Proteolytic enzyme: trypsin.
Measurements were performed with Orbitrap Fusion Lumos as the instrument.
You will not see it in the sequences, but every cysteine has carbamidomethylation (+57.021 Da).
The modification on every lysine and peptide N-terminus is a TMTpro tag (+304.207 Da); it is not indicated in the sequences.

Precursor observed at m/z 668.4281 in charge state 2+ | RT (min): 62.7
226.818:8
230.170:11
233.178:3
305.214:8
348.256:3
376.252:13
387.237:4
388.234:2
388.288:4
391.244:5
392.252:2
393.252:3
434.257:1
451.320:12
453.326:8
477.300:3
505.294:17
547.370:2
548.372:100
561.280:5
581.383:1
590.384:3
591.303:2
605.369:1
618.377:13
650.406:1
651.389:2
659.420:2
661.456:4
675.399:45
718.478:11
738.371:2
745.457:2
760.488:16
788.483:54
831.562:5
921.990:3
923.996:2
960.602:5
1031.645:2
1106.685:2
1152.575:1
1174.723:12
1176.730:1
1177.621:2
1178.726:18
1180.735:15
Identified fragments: y1 at 451.320; y2 at 548.372; y3 at 661.456; y4 at 718.478; y5 at 831.562; y6 at 960.602; b1 at 376.252; b2 at 505.294; b3 at 618.377; b4 at 675.399; b5 at 788.483; a1 at 348.256; a2 at 477.300; a3 at 590.384; a5 at 760.488; parent-H2O^2 at 659.420; tag ion at 305.214
Suggested sequence: AELGIPK
Confidence: very high, 99%
Also possible: none close
Mods: only the fixed ones
Error: -0.2 ppm
Bond coverage: 6 of 6
Measured neutral mass: 1334.842 Da